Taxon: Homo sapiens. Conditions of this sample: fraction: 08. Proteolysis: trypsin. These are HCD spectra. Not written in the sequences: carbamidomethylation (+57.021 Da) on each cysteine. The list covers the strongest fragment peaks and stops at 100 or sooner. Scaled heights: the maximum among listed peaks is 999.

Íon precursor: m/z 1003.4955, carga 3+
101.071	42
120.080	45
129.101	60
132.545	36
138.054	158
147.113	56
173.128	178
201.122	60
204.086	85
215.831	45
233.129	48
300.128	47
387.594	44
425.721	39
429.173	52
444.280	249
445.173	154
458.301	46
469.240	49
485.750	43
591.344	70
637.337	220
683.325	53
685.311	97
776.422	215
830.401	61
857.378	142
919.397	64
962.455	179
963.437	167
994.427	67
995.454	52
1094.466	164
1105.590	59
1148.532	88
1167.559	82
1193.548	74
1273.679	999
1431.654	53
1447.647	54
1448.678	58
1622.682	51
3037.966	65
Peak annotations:
- 147.113: y1 +K
- 444.280: y4 +PSI
- 591.344: y5 +F
- 776.422: y7 +GQ
- 1105.590: y10 +DTL
- 1273.679: y12 +PA
- 637.337: y12^2
- 201.122: b2 +TV
- 963.437: b9
- 1094.466: b10 +M
- 1193.548: b11 +V
- 129.101: y1-18
- 469.240: b5-18
- 685.311: b7-18
- 173.128: a2
- 300.128: int. NGQ
- 429.173: int. NGQE
- 101.071: Q immonium
- 120.080: F immonium
Best candidate: TVGTQDTPYMVNGQEIPADTLGQFPSIK selected as M+1, probability 55% / TVGTQDTPYMVN(+0.98)GQEIPADTLGQFPSIK, probability 30% / something else, probability 15%
A deamidated peptide is hard to tell from a heavier isotope of the unmodified one.
From protein: Golgin subfamily A member 3 (GOLGA3, Q08378)
Location: 335-362
Species: Homo sapiens